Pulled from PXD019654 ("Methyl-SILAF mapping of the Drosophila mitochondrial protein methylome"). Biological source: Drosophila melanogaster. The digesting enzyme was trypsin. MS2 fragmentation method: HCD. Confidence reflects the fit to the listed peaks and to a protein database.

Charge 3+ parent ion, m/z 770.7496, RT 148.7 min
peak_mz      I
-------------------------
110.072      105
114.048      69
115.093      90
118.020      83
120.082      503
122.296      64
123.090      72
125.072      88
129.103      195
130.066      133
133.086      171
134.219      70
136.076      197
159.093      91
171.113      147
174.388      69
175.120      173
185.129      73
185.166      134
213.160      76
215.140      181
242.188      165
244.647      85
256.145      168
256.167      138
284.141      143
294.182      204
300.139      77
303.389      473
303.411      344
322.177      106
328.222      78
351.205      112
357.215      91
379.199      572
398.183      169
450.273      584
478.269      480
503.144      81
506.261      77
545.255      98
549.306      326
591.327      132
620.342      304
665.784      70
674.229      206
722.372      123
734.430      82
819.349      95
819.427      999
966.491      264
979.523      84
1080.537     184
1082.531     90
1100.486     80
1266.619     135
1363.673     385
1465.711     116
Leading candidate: (pyro)-QPIGVAALITPWNFPMAMITR 0.99
Modifications: cyclisation to pyroglutamate on the N-terminus; Molecular formula: C108H168N26O26S2; Precursor mass error: +8.9 ppm; Intensity explained: 65%; Backbone bonds with an ion: 13 of 20; Precursor neutral mass: 2309.227 Da
Ion assignments:
  175.12 y_1
  591.33 y_5
  722.37 y_6
  819.43 y_7
  966.49 y_8
  1080.54 y_9
  1266.62 y_10
  1363.67 y_11
  322.18 b_3
  379.20 b_4
  478.27 b_5
  549.31 b_6
  620.34 b_7
  294.18 a_3
  351.21 a_4
  450.27 a_5
  171.11 int(IG)
  185.13 int(AL)
  215.14 int(IT)
  256.15 int(PW-CO)
  256.17 int(AAL)
  284.14 int(PW)
  300.14 int(PMA)
  328.22 int(LIT)
  398.18 int(PWN)
  545.26 int(PWNF)
  120.08 F immonium
  159.09 W immonium